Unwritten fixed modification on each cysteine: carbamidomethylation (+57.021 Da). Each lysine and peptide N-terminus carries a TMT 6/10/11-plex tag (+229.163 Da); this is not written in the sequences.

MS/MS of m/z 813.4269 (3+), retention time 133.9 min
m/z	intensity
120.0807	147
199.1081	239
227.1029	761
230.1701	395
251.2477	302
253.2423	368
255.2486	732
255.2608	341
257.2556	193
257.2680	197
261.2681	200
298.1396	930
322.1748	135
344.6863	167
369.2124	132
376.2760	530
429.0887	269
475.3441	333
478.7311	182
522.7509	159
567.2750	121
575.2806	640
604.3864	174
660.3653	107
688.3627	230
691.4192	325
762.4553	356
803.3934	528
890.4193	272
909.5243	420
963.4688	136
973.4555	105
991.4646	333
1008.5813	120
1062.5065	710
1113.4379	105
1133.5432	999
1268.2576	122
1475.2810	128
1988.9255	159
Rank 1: ANCIDSTAAPEAVFASEVK, 99%
Formula: C100[13C]8H174N24[15N]2O35S | Monoisotopic mass: 2437.2565 Da | Precursor error: +1.0 ppm | Matched intensity: 67% | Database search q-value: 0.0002 | Protein match: rRNA 2'-O-methyltransferase fibrillarin (A0A3Q2D3R7) | Organism: Cyprinodon variegatus | Neutral mass: 2437.259 Da
Peak assignments: [(120.0807, "F immonium"), (199.1081, "int(PE-CO)"), (227.1029, "int(PE)"), (230.1701, "tag ion"), (298.1396, "int(APE)"), (376.2760, "y1"), (475.3441, "y2"), (575.2806, "b3"), (604.3864, "y3"), (660.3653, "a4"), (688.3627, "b4"), (691.4192, "y4"), (762.4553, "y5"), (803.3934, "b5"), (890.4193, "b6"), (909.5243, "y6"), (973.4555, "b7-H2O"), (991.4646, "b7"), (1062.5065, "b8"), (1133.5432, "b9")]

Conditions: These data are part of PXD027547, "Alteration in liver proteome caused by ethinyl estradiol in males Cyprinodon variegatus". The biological material was derived from Cyprinodon variegatus. Sample conditions: run type: fraction series; material: liver; sex: male; TMT mix: 5 ethinyl estradiol 100 ng/L pools and 5 solvent control (DMSO) pools; time: 7 days exposure. For digestion, trypsin was used. Acquired on LTQ Orbitrap Elite.